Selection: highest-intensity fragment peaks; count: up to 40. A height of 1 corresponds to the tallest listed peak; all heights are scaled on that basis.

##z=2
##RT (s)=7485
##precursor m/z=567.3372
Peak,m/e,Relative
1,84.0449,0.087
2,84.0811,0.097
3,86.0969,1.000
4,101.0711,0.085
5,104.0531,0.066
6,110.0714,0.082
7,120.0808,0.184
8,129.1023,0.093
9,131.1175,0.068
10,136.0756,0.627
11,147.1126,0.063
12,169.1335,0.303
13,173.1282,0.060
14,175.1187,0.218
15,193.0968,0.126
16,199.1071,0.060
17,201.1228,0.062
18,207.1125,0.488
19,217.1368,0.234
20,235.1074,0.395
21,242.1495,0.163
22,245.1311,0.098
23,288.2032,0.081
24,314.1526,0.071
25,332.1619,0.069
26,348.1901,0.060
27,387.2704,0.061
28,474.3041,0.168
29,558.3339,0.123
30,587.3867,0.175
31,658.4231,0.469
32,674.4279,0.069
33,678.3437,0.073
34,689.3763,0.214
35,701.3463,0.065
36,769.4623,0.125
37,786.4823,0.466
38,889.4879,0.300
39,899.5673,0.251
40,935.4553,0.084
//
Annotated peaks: 84.0449 immonium Q-NH3, 86.0969 immonium L/I, 101.0711 immonium Q, 136.0756 immonium Y, 173.1282 int. LS-CO, 175.1187 y1, 201.1228 int. LS, 207.1125 a2, 235.1074 b2, 242.1495 int. LQ, 288.2032 y2, 348.1901 b3, 387.2704 y3, 474.3041 y4, 558.3339 prec-H2O++, 587.3867 y5, 658.4231 y6, 769.4623 y7-NH3, 786.4823 y7, 899.5673 y8
Likeliest peptide: AYLQALSVLR
Conf.: secure, 99%
Molecular formula: C52H88N14O14
Theoretical neutral mass: 1132.6604 Da
Share of listed intensity explained: 68%
Cleavages seen: 8 of 9
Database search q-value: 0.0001
Protein: Sacsin (Sacs, Q9JLC8)
Location: 1922-1931
Protein's organism: Mus musculus
Residues whose order the peaks leave open: A1-Y2

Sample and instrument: The analysed material came from Mus musculus. Recorded for this sample: material: whole brain lysate immunoprecipitate; treatment: control IgG IP; extract: gel plug in-gel tryptic digest. Protein cleavage by trypsin. The peptides were measured on Q Exactive Plus.